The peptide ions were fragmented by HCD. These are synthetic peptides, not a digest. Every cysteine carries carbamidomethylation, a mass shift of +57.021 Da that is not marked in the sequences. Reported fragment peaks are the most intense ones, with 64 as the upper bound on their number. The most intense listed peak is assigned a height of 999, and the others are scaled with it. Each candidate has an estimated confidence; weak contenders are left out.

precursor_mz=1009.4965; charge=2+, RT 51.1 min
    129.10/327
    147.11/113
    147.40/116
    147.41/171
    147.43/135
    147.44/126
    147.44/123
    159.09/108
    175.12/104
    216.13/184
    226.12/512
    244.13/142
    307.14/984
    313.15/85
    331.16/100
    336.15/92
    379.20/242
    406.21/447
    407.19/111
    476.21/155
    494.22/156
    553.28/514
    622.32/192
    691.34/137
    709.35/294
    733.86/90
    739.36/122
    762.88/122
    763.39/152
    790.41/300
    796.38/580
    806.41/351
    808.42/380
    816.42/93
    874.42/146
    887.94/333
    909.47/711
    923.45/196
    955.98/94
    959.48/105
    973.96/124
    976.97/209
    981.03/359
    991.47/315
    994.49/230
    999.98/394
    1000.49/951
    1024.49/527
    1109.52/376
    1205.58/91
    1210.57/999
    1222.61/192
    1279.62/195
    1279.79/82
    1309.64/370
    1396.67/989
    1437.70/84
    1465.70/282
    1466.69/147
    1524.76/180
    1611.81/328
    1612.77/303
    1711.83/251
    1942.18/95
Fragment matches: y1 +K 147.11 | y2 +C 307.14 | y3 +V 406.21 | y4 +F 553.28 | y5 +W 739.36 | y6 +G 796.38 | y7 +L 909.47 | y8 +D 1024.49 | y9 +W 1210.57 | y10 +V 1309.64 | y11 +S 1396.67 | y12 +K 1524.76 | y12++ 762.88 | y13 +S 1611.81 | y13++ 806.41 | y14++ +Y 887.94 | y15++ +A 923.45 | y16++ +T 973.96 | b3 +ATA 244.13 | b4 +Y 407.19 | b5 +S 494.22 | b6 +K 622.32 | b7 +S 709.35 | b8 +V 808.42 | b9 +W 994.49 | b10 +D 1109.52 | b11 +L 1222.61 | b12 +G 1279.62 | b13 +W 1465.70 | b14 +F 1612.77 | b15 +V 1711.83 | y1-H2O 129.10 | b3-H2O 226.12 | b5-H2O 476.21 | b7-H2O 691.34 | b8-H2O 790.41 | b11-NH3 1205.58 | a3 216.13 | a4 379.20 | p-H2O++ 1000.49 | int. TAY 336.15 | imm. W 159.09 | y12++ 13C 763.39
Possible identities:
1. ATAYSKSVWDLGWFVCK, firm, 99%
Modifications: only the fixed ones | Monoisotopic mass: 2016.9768 Da | Precursor mass error: +0.8 ppm | Explained intensity: 82% | Precursor neutral mass: 2016.978 Da | Order taken from the database: none